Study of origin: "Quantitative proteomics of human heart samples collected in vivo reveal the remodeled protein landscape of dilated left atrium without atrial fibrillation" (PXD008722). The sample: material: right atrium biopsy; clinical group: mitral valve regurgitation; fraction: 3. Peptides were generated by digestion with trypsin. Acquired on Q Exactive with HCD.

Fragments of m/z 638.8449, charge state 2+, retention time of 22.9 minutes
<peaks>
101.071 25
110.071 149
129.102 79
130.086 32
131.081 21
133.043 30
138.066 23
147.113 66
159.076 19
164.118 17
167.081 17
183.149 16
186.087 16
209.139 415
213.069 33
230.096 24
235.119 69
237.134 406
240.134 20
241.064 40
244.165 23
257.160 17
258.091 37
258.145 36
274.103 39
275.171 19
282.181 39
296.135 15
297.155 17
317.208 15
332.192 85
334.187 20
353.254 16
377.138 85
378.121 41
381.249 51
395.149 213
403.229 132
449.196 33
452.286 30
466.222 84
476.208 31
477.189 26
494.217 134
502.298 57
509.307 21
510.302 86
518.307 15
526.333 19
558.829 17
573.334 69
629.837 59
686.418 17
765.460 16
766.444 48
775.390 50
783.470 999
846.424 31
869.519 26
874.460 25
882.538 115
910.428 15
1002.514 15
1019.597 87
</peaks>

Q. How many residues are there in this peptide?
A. Residue count: 12.

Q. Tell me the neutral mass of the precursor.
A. In daltons, 1275.675, from (m/z − 1.00728) × 2.

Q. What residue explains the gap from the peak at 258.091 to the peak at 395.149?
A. Subtraction gives 137.058, which matches the residue mass of histidine (H) (137.059).

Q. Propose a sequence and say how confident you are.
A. {"C[+57.0215]PHVPIAVAGQK": "99%"}

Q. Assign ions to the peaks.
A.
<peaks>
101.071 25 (imm(Q))
110.071 149 (imm(H))
129.102 79 (y(1)-H2O)
130.086 32 (y(1)-NH3)
131.081 21 (?)
133.043 30 (a(1))
138.066 23 (?)
147.113 66 (y(1))
159.076 19 (?)
164.118 17 (?)
167.081 17 (?)
183.149 16 (?)
186.087 16 (GQ internal)
209.139 415 (HV-CO internal)
213.069 33 (?)
230.096 24 (a(2))
235.119 69 (PH internal)
237.134 406 (HV internal)
240.134 20 (?)
241.064 40 (?)
244.165 23 (?)
257.160 17 (y(2)-H2O)
258.091 37 (b(2))
258.145 36 (y(2)-NH3)
274.103 39 (?)
275.171 19 (y(2))
282.181 39 (PIA internal)
296.135 15 (?)
297.155 17 (?)
317.208 15 (?)
332.192 85 (y(3))
334.187 20 (PHV internal)
353.254 16 (?)
377.138 85 (b(3)-H2O)
378.121 41 (?)
381.249 51 (VPIA internal)
395.149 213 (b(3))
403.229 132 (y(4))
449.196 33 (?)
452.286 30 (PIAVA internal)
466.222 84 (a(4))
476.208 31 (b(4)-H2O)
477.189 26 (?)
494.217 134 (b(4))
502.298 57 (y(5))
509.307 21 (PIAVAG internal)
510.302 86 (y(10) 2+)
518.307 15 (?)
526.333 19 (?)
558.829 17 (y(11) 2+)
573.334 69 (y(6))
629.837 59 (precursor-H2O 2+)
686.418 17 (y(7))
765.460 16 (?)
766.444 48 (y(8)-NH3)
775.390 50 (b(7))
783.470 999 (y(8))
846.424 31 (?)
869.519 26 (?)
874.460 25 (b(8))
882.538 115 (y(9))
910.428 15 (?)
1002.514 15 (b(10))
1019.597 87 (y(10))
</peaks>

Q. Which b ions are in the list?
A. b2, b3, b4, b7, b8 and b10.